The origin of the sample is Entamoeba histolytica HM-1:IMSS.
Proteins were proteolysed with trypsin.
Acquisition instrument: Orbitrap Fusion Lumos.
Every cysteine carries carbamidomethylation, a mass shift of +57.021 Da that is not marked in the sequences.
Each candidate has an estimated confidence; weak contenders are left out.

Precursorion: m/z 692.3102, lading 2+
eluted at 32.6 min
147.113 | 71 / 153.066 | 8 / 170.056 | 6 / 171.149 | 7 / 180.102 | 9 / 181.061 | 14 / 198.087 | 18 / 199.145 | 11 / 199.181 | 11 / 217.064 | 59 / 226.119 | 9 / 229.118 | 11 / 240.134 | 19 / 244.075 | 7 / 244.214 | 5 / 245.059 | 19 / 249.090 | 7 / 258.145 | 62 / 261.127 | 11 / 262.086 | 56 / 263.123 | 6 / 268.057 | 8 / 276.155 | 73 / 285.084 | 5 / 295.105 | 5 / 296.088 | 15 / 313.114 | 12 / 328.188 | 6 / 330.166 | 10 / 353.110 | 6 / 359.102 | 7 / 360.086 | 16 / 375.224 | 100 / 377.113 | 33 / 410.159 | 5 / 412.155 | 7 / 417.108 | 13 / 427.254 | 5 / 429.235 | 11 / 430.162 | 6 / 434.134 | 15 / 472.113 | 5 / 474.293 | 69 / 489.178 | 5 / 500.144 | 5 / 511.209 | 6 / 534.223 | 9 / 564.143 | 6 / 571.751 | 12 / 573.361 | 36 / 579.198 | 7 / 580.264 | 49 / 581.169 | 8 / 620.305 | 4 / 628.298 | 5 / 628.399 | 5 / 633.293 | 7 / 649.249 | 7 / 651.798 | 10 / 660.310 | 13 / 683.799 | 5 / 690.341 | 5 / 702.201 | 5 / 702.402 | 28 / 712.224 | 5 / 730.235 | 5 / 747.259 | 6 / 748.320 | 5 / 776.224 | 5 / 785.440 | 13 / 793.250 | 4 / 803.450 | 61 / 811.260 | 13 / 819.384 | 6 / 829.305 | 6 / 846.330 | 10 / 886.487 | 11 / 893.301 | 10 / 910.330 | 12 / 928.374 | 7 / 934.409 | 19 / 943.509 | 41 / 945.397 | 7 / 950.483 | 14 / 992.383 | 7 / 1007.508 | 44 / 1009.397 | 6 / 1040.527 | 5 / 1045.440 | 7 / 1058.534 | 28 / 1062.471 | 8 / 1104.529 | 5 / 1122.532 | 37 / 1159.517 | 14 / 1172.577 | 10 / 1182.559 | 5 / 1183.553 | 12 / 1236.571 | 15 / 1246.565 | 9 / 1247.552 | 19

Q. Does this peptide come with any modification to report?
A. Yes, the peptide carries oxidation on M1 and oxidation on M5.

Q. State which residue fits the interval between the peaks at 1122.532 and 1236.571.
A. Taking the difference yields 114.039, in agreement with asparagine (N), residue mass 114.043.

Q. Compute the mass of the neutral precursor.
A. First m/z − 1.00728, then × 2: 1382.606 Da.

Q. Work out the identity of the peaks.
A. 147.113 is y1+ +K | 276.155 is y2+ +E | 375.224 is y3+ +V | 474.293 is y4+ +V | 573.361 is y5+ +V | 702.402 is y6+ +E | 803.450 is y7+ +T | 950.483 is y8+ +M[Oxidation] | 1007.508 is y9+ +G | 1122.532 is y10+ +D | 1236.571 is y11+ +N | 262.086 is b2+ +M[Oxidation]N | 377.113 is b3+ +D | 434.134 is b4+ +G | 581.169 is b5+ +M[Oxidation] | 811.260 is b7+ +TE | 910.330 is b8+ +V | 1009.397 is b9+ +V | 258.145 is y2-H2O+ | 785.440 is y7-H2O+ | 886.487 is y8-CH4SO+ | 943.509 is y9-CH4SO+ | 1058.534 is y10-CH4SO+ | 1104.529 is y10-H2O+ | 1172.577 is y11-CH4SO+ | 198.087 is b2-CH4SO+ | 244.075 is b2-H2O+ | 245.059 is b2-NH3+ | 313.114 is b3-CH4SO+ | 359.102 is b3-H2O+ | 360.086 is b3-NH3+ | 417.108 is b4-NH3+ | 564.143 is b5-NH3+ | 747.259 is b7-CH4SO+ | 793.250 is b7-H2O+ | 846.330 is b8-CH4SO+ | 893.301 is b8-NH3+ | 945.397 is b9-CH4SO+ | 660.310 is precursor-CH4SO++ | 683.799 is precursor-NH3++ | 171.149 is VV-CO internal | 199.145 is VV internal | 229.118 is EV internal | 249.090 is M[Oxidation]T internal | 328.188 is EVV internal | 330.166 is TEV internal | 427.254 is EVVV internal | 429.235 is TEVV internal

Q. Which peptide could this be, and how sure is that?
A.
* M[Oxidation]NDGM[Oxidation]TEVVVEK, 0.99

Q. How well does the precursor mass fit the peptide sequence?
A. Computed m/z 692.3102, giving +0.1 ppm error.

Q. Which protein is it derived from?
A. Actophorin (ACTO, C4LVG4), residues 30 to 41.

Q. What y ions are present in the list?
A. y1, y2, y3, y4, y5, y6, y7, y8, y9, y10 and y11.